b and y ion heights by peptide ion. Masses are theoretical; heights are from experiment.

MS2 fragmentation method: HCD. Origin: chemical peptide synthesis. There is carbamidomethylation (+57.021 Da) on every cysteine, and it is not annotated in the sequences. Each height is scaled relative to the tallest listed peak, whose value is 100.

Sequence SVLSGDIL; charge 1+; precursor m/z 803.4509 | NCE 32
187.1077 93 b2
245.1860 16 y2
300.1918 86 b3
387.2238 33 b4
444.2453 5 b5
504.2664 7 y5
559.2722 100 b6
617.3505 14 y6
672.3563 16 b7

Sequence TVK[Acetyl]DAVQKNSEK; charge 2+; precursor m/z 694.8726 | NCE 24
147.1128 7 y1
201.1234 11 b2
276.1554 2 y2
363.1874 2 y3
371.2289 14 b3
477.2303 9 y4
486.2558 8 b4
557.2930 9 b5
594.8146 100 y10++
605.3253 9 y5
644.3488 11 y11++
733.3839 16 y6
832.4523 11 y7
903.4894 15 y8
1018.5164 33 y9
1113.5898 4 b10
1188.6219 25 y10
1242.6324 8 b11

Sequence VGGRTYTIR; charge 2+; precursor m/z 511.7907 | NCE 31
157.0972 12 b2
175.1190 100 y1
288.2030 3 y2
368.1928 5 b7++
370.2197 13 b4
389.2507 3 y3
433.7458 3 y7++
462.2565 9 y8++
552.3140 19 y4
634.3307 5 b6
653.3617 27 y5
735.3784 39 b7
848.4625 45 b8
866.4843 11 y7

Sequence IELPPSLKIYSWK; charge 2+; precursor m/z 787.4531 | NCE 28
147.1128 98 y1
243.1339 57 b2
333.1921 51 y2
356.2180 38 b3
420.2242 27 y3
439.7709 7 b8++
453.2708 75 b4
561.3213 12 y9++
583.2875 12 y4
609.8477 100 y10++
666.3897 20 y11++
696.3715 26 y5
730.9110 4 y12++
824.4665 2 y6
878.5346 14 b8
937.5505 1 y7
1024.5826 1 y8
1121.6354 100 y9
1218.6881 30 y10
1241.7140 26 b11
1331.7722 25 y11

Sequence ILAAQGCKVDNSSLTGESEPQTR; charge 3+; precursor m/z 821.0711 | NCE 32
175.1190 8 y1
227.1754 55 b2
276.1666 5 y2
298.2125 34 b3
369.2496 8 b4
404.2252 1 y3
452.2120 1 y8++
497.3082 6 b5
501.2780 81 y4
528.7789 2 b10++
554.3297 2 b6
585.8004 2 b11++
629.3165 3 b12++
630.3206 16 y5
646.3099 2 y12++
672.8325 4 b13++
714.3604 4 b7
717.3526 59 y6
779.8983 3 b15++
842.4553 2 b8
846.3952 26 y7
874.4265 2 y16++
903.4166 100 y8
954.4418 2 y17++
982.9525 9 y18++
1004.4644 88 y9
1046.9818 3 y19++
1056.5507 5 b10
1082.5004 11 y20++
1117.5483 19 y10
1118.0189 20 y21++
1170.5936 4 b11
1174.5610 4 y22++
1204.5804 13 y11
1291.6124 5 y12
1344.6576 4 b13
1405.6554 5 y13
1520.6824 6 y14
1619.7507 4 y15
1747.8457 1 y16